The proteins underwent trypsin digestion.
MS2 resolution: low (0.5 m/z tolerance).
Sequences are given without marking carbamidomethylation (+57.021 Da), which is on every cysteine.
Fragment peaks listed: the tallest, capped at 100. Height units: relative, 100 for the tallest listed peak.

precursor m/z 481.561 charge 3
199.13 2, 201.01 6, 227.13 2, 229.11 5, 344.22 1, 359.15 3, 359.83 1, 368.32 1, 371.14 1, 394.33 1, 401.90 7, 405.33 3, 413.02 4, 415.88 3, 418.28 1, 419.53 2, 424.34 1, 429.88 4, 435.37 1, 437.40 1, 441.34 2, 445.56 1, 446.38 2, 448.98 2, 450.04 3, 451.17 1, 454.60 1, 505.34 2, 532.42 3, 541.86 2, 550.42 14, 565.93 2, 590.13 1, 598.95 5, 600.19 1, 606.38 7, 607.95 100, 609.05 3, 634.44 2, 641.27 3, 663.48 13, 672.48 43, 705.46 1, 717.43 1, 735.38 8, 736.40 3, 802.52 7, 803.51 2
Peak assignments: 607.95 = y11^2 | 672.48 = y12^2 | 550.42 = y10^2 | 663.48 = y12-H2O^2 | 606.38 = y6 | 401.90 = y8^2 | 802.52 = y8 | 229.11 = b2 | 641.27 = b5 | 803.51 = y8+i
Peptide: VEDCHPVGSSVTR
Reliability: very strong
Formula: C58H95N19O22S
Share of listed intensity explained: 70%
Cleavages seen: 5 of 12
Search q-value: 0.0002
Precursor neutral mass: 1441.661 Da
Order not shown by the fragments: C4-H5, P6-V7, G8-R13